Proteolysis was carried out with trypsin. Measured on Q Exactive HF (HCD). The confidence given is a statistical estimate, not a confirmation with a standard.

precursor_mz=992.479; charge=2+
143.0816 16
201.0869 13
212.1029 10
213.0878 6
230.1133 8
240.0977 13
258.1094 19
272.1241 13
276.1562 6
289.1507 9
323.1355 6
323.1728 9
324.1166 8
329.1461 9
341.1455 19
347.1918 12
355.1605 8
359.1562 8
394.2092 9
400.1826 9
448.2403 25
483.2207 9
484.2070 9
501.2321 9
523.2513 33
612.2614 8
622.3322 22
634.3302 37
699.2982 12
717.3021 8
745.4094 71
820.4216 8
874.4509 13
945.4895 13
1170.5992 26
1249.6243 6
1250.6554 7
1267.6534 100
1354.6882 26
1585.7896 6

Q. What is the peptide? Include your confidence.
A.
- AAEQTESPPQAEPTVTAEK: high

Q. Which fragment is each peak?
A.
276.1562  y2
347.1918  y3
448.2403  y4
745.4094  y7
874.4509  y8
945.4895  y9
1170.5992  y11
1267.6534  y12
634.3302  y12++
1354.6882  y13
143.0816  b2
272.1241  b3
400.1826  b4
501.2321  b5
717.3021  b7
483.2207  b5-H2O
484.2070  b5-NH3
612.2614  b6-H2O
699.2982  b7-H2O
201.0869  internal-AE
212.1029  internal-QT-H2O
230.1133  internal-QT
240.0977  internal-EQ-H2O
258.1094  internal-EQ
323.1728  internal-PPQ
329.1461  internal-AEQ
341.1455  internal-EQT-H2O
359.1562  internal-EQT
394.2092  internal-PPQA
523.2513  internal-PPQAE